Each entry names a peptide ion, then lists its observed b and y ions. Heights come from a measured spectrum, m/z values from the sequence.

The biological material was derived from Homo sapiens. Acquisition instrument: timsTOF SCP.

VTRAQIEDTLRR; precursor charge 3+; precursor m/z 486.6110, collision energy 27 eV
273.180 77 y4(2+)
330.693 84 y5(2+)
428.262 64 b4
457.241 50 b8(2+)
507.764 99 b9(2+)
515.786 41 y8(2+)
551.304 98 y9(2+)
556.320 48 b5
642.357 88 b11(2+)
660.379 52 y5
669.404 64 b6
679.879 100 y11(2+)
798.447 57 b7
913.474 55 b8

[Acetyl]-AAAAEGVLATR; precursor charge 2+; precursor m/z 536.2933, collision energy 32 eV
256.129 45 b3
327.166 40 b4
347.204 51 y3
456.209 21 b5
460.288 32 y4
513.230 28 b6
559.356 31 y5
612.299 15 b7
616.378 76 y6
745.420 39 y7
816.457 100 y8
887.495 27 y9
958.532 28 y10

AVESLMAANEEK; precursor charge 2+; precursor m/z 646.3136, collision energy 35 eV
276.155 54 y2
300.155 36 b3
387.187 47 b4
405.198 52 y3
500.271 53 b5
519.241 48 y4
590.278 50 y5
661.315 100 y6
702.349 66 b7
792.356 90 y7
905.440 35 y8
992.472 26 y9
1121.514 31 y10

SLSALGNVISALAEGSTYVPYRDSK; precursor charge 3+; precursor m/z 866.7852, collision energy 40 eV
234.145 48 y2
288.155 24 b3
359.193 67 b4
472.277 66 b5
529.298 77 b6
608.304 35 y10(2+)
636.815 79 y11(2+)
742.409 30 b8
765.389 20 y6
855.493 47 b9
864.457 39 y7
872.431 55 y16(2+)
928.973 77 y17(2+)
978.507 100 y18(2+)
1013.563 38 b11
1027.521 57 y8
1035.529 34 y19(2+)
1064.039 54 y20(2+)
1120.582 15 y21(2+)
1126.647 12 b12
1156.100 31 y22(2+)
1199.616 35 y23(2+)
1272.622 37 y11

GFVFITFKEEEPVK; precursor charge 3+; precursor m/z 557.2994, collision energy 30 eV
304.166 23 b3
343.234 66 y3
429.732 40 y7(2+)
451.234 23 b4
472.277 30 y4
503.266 42 y8(2+)
553.790 32 y9(2+)
601.319 33 y5
610.332 59 y10(2+)
683.866 100 y11(2+)
730.362 22 y6
733.401 84 y12(2+)
858.457 34 y7
1005.525 36 y8
1106.573 24 y9
1366.725 20 y11

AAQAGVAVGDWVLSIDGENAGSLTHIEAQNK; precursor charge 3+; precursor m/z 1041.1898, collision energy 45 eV
271.140 26 b3
342.177 100 b4
399.199 21 b5
498.267 58 b6
569.304 54 b7
668.373 34 b8
784.887 29 y15(2+)
840.421 8 b10
842.400 31 y16(2+)
940.485 20 y8
1141.574 20 y21(2+)
1199.088 29 y22(2+)
1227.598 27 y23(2+)
1268.659 43 y12
1312.651 26 y25(2+)
1325.685 24 b14
1553.796 16 b16

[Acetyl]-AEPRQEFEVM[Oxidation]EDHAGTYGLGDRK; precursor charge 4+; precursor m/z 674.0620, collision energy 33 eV
243.098 17 b2
294.677 5 y5(2+)
303.214 12 y2
323.188 19 y6(2+)
377.180 17 b6(2+)
404.719 27 y7(2+)
418.241 15 y3
450.714 11 b7(2+)
455.243 21 y8(2+)
475.262 100 y4
483.754 20 y9(2+)
496.251 11 b4
515.235 2 b8(2+)
519.272 18 y10(2+)
564.770 21 b9(2+)
587.802 23 y11(2+)
588.346 15 y5
624.310 16 b5
645.315 16 y12(2+)
645.368 17 y6
709.837 13 y13(2+)
753.353 26 b6
783.354 69 y14(2+)
808.431 6 y7
828.852 16 b13(2+)
832.888 20 y15(2+)
892.881 11 b15(2+)
897.410 16 y16(2+)
900.421 13 b7
909.479 7 y8
943.405 15 b16(2+)
966.500 13 y9
970.944 10 y17(2+)
1024.936 19 b17(2+)
1029.464 7 b8
1037.537 18 y10
1053.447 2 b18(2+)
1099.495 9 y19(2+)
1128.532 13 b9
1196.013 23 b21(2+)
1275.567 6 b10

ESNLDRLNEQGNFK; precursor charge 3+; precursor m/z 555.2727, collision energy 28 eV
217.082 4 b2
294.181 27 y2
297.156 42 y5(2+)
331.125 41 b3
361.677 60 y6(2+)
418.698 48 y7(2+)
465.246 32 y4
536.257 35 b9(2+)
553.291 41 y9(2+)
593.304 55 y5
610.805 100 y10(2+)
667.347 76 y11(2+)
715.337 26 b6
722.347 54 y6
724.368 4 y12(2+)
767.884 45 y13(2+)
828.421 24 b7
836.390 28 y7
942.464 19 b8
949.474 26 y8

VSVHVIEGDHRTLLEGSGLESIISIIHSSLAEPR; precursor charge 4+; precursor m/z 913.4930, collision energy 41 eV
272.172 56 y2
423.235 36 b4
448.733 100 y8(2+)
472.251 21 y4
505.275 82 y9(2+)
522.303 39 b5
561.817 62 y10(2+)
635.388 40 b6
661.875 50 y12(2+)
672.367 42 y6
759.400 38 y7
778.931 29 b14(2+)
843.452 63 b15(2+)
896.458 34 y8
911.507 5 y17(2+)
936.479 85 b9
1065.053 39 b20(2+)
1221.653 42 b23(2+)

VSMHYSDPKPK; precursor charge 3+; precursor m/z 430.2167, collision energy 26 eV
244.166 100 y2
372.261 73 y3
455.207 99 b4
469.313 81 y4
486.251 99 y8(2+)
584.340 60 y5
595.287 93 y10(2+)
618.270 59 b5
671.372 81 y6
705.302 15 b6
820.329 68 b7
834.436 77 y7

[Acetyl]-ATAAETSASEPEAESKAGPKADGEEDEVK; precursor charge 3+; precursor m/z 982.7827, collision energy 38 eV
246.181 78 y2
286.140 100 b3
357.177 82 b4
375.224 86 y3
486.219 78 b5
587.267 53 b6
805.357 59 y7
920.384 17 y8
993.469 92 y19(2+)
1058.464 42 b11
1101.506 90 y21(2+)
1137.024 65 y22(2+)

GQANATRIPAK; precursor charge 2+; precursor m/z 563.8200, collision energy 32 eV
257.124 55 b3
315.203 100 y3
371.167 34 b4
428.287 68 y4
442.204 42 b5
543.252 52 b6
584.388 19 y5
685.436 14 y6
699.353 16 b7
756.473 35 y7
812.437 99 b8
870.516 70 y8
941.553 32 y9
980.527 38 b10

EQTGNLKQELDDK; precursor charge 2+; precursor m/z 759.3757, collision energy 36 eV
258.108 75 b2
262.140 64 y2
377.167 23 y3
416.178 100 b4
490.251 57 y4
619.293 54 y5
643.305 60 b6
747.352 44 y6
875.447 64 y7
1102.574 32 y9
1159.595 39 y10
1260.643 43 y11
1371.639 42 b12

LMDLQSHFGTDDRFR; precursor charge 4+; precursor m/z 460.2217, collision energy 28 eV
245.132 41 b2
297.161 93 y4(2+)
360.159 71 b3
433.709 73 y7(2+)
478.288 14 y3
507.244 100 y8(2+)
575.773 88 y9(2+)
593.315 14 y4
619.289 75 y10(2+)
739.860 53 y12(2+)
797.374 73 y13(2+)
825.392 6 b7
866.411 33 y7